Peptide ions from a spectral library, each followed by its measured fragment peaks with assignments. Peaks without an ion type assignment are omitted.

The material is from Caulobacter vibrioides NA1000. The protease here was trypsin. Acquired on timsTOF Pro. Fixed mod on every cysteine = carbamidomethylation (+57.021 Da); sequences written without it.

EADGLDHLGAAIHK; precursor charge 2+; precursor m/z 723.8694
1) 284.169(1) [y2]
2) 357.177(1) [internal ADGL]
3) 557.314(1) [y11-H2O^2+]
4) 566.313(5) [y11^2+]
5) 596.350(3) [y6]
6) 601.241(2) [b6]
7) 650.814(3) [b13^2+]
8) 659.338(2) [y13^2+]
9) 709.433(3) [y7]
10) 714.866(12) [parent-H2O^2+]
11) 846.499(2) [y8]
12) 851.386(2) [b8]
13) 961.519(1) [y9]
14) 1050.466(1) [b11]
15) 1163.567(2) [b12]
16) 1446.731(100) [parent]
ID confidence: very strong, 99%

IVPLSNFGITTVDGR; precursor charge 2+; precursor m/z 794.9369
1) 232.138(2) [y2]
2) 412.217(1) [internal PLSN]
3) 462.236(1) [internal LSNF]
4) 547.284(1) [y5]
5) 559.289(2) [internal PLSNF]
6) 624.367(1) [b6]
7) 648.329(7) [y6]
8) 680.356(3) [y13-NH3^2+]
9) 738.388(4) [y14^2+]
10) 761.413(3) [y7]
11) 818.436(11) [y8]
12) 828.459(1) [b8]
13) 1079.539(1) [y10]
14) 1166.574(4) [y11]
15) 1359.702(8) [y13-NH3]
16) 1376.713(100) [y13]
ID confidence: very strong, 99%